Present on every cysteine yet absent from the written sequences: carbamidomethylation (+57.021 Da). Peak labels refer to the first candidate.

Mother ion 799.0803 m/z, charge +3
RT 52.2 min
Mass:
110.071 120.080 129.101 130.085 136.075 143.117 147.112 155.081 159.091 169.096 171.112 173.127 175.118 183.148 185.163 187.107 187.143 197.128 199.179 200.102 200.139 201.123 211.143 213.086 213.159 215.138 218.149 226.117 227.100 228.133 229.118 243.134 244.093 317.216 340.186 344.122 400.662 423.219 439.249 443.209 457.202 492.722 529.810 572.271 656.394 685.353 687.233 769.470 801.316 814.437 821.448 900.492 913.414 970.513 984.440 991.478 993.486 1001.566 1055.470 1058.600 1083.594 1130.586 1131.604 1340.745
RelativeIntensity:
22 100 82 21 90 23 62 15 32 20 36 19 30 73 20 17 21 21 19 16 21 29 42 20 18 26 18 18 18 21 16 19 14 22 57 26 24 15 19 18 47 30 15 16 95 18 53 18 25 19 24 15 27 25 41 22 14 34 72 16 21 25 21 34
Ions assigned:
imm(H) 110.071
y1-H2O 129.101
y1-NH3 130.085
y1 147.112
y2-H2O 200.139
y2-NH3 201.123
y2 218.149
y3 317.216
internal PIE 340.186
b6 2+ 344.122
b7 2+ 400.662
internal PEIV 439.249
b8 2+ 457.202
b9 2+ 492.722
internal PIETM 572.271
y6 656.394
internal PIETMI 685.353
b6 687.233
y7 769.470
b8 913.414
b9 984.440
b10-CH4SO 991.478
y9 1001.566
b10 1055.470
y12 1340.745
Candidates, best first:
1) HGETDM[Oxidation]IIAAPIETMIPEIVAK - confident, 99%
Mods: oxidation on M6 | Monoisotopic mass: 2394.2175 Da | Explained intensity: 47% | Bond coverage: 11 of 21 | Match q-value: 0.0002 | Observed mass: 2394.219 Da | Stretches of unproven order: H1-M6, P11-E13, T14-M15, P17-I19

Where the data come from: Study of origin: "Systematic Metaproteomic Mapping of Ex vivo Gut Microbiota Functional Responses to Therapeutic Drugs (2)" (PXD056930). Sample conditions: organism: human gut metagenome; material: feces (ex vivo cultured gut microbiota). Digested with trypsin. The instrument was Orbitrap Exploris 480, and the fragmentation method was HCD.